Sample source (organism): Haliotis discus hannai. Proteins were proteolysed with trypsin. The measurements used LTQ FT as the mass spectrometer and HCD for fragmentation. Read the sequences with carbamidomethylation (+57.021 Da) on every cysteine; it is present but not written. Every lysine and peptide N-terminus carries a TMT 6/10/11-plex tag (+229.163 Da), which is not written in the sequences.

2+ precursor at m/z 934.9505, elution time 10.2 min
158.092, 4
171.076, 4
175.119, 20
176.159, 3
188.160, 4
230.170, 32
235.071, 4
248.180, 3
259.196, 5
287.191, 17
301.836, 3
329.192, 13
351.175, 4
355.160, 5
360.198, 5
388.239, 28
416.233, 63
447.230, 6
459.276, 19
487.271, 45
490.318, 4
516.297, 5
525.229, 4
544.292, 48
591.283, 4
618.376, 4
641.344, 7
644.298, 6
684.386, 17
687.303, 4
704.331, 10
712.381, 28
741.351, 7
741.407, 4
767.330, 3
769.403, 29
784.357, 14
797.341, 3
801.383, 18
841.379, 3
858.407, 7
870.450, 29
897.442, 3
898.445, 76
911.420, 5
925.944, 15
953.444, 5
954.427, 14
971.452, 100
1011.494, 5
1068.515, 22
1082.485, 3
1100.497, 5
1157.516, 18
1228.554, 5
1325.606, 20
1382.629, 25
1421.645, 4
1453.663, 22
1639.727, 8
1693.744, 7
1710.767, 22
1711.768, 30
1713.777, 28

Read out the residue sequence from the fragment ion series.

The 2+ precursor at m/z 934.9505 corresponds to a neutral mass of 1867.886 Da.

Stepping through the y ions from the C-terminus, beginning from water plus a proton (19.018):
y1 175.119: +156.101 = R
y3 360.198: +185.079 = a gap, perhaps A + N, or G + Q
y4 447.230: +87.032 = S
y6 591.283: +144.053 = a gap, perhaps G + S
y7 704.331: +113.048 = P(+15.99)
y8 801.383: +97.052 = P
y9 858.407: +57.024 = G
y10 971.452: +113.045 = P(+15.99)
y11 1100.497: +129.045 = E
y12 1157.516: +57.019 = G
y13 1228.554: +71.038 = A
y14 1325.606: +97.052 = P
y15 1382.629: +57.023 = G
y16 1453.663: +71.034 = A
End of the y ladder to MH+: 415.23 = a gap, perhaps W, or A + D, or E + G, after taking off the terminal +229.16

Series: b; read from: N-terminus; start: a proton (1.007):
b1 287.191: +286.184 = G with the terminal +229.16
b2 416.233: +129.042 = E
b3 487.271: +71.038 = A
b4 544.292: +57.021 = G
b5 641.344: +97.052 = P
b6 712.381: +71.037 = A
b7 769.403: +57.022 = G
b8 898.445: +129.042 = E
b9 1011.494: +113.049 = P(+15.99)
b10 1068.515: +57.021 = G

Sequence with mass gaps: GEAGPAGEP[Oxidation]GPP[Oxidation](144.053 Da)S(185.079 Da)R.

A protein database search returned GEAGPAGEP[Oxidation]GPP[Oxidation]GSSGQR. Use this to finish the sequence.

- GS: calculated 144.053, observed 144.053
- GQ: calculated 185.080, observed 185.079
The whole peptide comes to 1867.886 Da, against 1867.886 measured.

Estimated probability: 90%
Fragment annotation:
m/z 971.452: y10+
m/z 898.445: b8+
m/z 416.233: b2+
m/z 544.292: b4+
m/z 487.271: b3+
m/z 230.170: tag ion
m/z 769.403: b7+
m/z 870.450: a8+
m/z 712.381: b6+
m/z 388.239: a2+
m/z 1382.629: y15+
m/z 1453.663: y16+
m/z 1068.515: b10+
m/z 1325.606: y14+
m/z 175.119: y1+
m/z 459.276: a3+
m/z 801.383: y8+
m/z 1157.516: y12+
m/z 684.386: a6+
m/z 287.191: b1+
m/z 925.944: parent-H2O++
m/z 784.357: y8-NH3+
m/z 954.427: y10-NH3+
m/z 704.331: y7+
m/z 858.407: y9+
m/z 641.344: b5+
m/z 447.230: y4+
m/z 355.160: internal EAGP
m/z 1228.554: y13+
m/z 259.196: a1+
m/z 1100.497: y11+
m/z 953.444: y10-H2O+
m/z 516.297: a4+
m/z 360.198: y3+
m/z 1011.494: b9+
m/z 525.229: internal PAGEP[Oxidation]G
m/z 158.092: y1-NH3+
m/z 687.303: y7-NH3+
m/z 171.076: internal P[Oxidation]G
m/z 591.283: y6+
m/z 741.407: a7+
m/z 841.379: y9-NH3+
m/z 1082.485: y11-H2O+